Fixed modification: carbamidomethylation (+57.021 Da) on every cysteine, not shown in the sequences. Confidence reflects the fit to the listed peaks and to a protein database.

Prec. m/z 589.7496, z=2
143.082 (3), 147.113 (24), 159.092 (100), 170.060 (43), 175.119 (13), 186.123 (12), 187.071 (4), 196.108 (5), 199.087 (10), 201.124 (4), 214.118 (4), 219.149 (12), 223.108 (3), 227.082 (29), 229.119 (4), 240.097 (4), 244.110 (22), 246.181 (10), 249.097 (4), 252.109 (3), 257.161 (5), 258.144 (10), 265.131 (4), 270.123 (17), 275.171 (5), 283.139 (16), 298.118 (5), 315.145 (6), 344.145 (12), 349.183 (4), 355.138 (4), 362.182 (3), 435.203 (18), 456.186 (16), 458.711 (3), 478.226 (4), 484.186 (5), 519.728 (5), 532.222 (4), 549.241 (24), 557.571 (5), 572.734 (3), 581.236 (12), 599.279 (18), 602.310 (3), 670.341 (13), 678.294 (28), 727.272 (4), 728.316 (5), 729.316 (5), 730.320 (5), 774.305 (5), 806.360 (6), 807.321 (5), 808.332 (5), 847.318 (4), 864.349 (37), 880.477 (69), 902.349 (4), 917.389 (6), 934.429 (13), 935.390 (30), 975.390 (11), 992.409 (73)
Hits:
1) WGAGEENCQK (prob. 99%)
Elemental formula: C48H71N15O18S | Bond coverage: 9 of 9 | Taxon: Homo sapiens | Observed mass: 1177.485 Da
Annotated peaks:
147.113,y1+
275.171,y2+
435.203,y3+
549.241,y4+
678.294,y5+
807.321,y6+
864.349,y7+
935.390,y8+
992.409,y9+
244.110,b2+
315.145,b3+
257.161,y2-H2O+
258.144,y2-NH3+
532.222,y4-NH3+
847.318,y7-NH3+
917.389,y8-H2O+
975.390,y9-NH3+
727.272,b7-NH3+
581.236,p-NH3++
187.071,int. GE
159.092,imm W

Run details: Sample source (organism): Homo sapiens. Fragmented using HCD.